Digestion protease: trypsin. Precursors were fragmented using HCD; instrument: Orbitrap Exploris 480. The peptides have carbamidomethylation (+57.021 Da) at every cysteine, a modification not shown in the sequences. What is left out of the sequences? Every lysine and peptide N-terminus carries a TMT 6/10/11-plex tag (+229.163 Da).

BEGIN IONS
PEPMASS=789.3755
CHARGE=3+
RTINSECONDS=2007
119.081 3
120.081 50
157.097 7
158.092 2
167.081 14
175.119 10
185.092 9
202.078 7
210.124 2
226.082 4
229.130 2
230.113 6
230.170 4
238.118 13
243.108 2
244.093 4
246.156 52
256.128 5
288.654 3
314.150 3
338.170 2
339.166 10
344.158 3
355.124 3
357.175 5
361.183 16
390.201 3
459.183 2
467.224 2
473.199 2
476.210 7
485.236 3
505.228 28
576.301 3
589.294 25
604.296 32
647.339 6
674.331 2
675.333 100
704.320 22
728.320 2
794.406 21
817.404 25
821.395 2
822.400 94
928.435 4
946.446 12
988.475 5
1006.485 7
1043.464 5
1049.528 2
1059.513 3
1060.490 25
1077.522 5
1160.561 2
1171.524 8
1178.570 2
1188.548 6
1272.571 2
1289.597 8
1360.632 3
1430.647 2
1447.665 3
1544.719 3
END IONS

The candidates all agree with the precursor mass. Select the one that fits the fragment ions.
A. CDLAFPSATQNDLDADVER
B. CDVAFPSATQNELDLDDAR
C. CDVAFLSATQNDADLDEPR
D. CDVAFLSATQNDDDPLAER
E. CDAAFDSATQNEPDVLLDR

Which one? B, CDVAFPSATQNELDLDDAR. Matched ions (b and y): 6 for A, 22 for B, 7 for C, 7 for D and 3 for E.

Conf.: 0.99
Ions assigned:
F immonium 120.081
PS-CO internal 157.097
y1-NH3 158.092
PS-H2O internal 167.081
y1 175.119
PS internal 185.092
NE-H2O internal 226.082
y2-NH3 229.130
TQ internal 230.113
cleaved tag 230.170
PSA-H2O internal 238.118
QN internal 243.108
NE internal 244.093
y2 246.156
PSA internal 256.128
NEL-H2O internal 339.166
y3-NH3 344.158
NEL internal 357.175
y3 361.183
b1 390.201
y4-NH3 459.183
TQNE internal 473.199
y4 476.210
QNEL internal 485.236
b2 505.228
a3 576.301
y5 589.294
b3 604.296
a4 647.339
b4 675.333
y6 704.320
a5 794.406
y7 817.404
b5 822.400
y8-H2O 928.435
y8 946.446
b7-H2O 988.475
b7 1006.485
y9-NH3 1043.464
a8 1049.528
b8-H2O 1059.513
y9 1060.490
b8 1077.522
b9-H2O 1160.561
y10-NH3 1171.524
b9 1178.570
y10 1188.548
y11-NH3 1272.571
y11 1289.597
y12 1360.632
y13-NH3 1430.647
y13 1447.665
y14 1544.719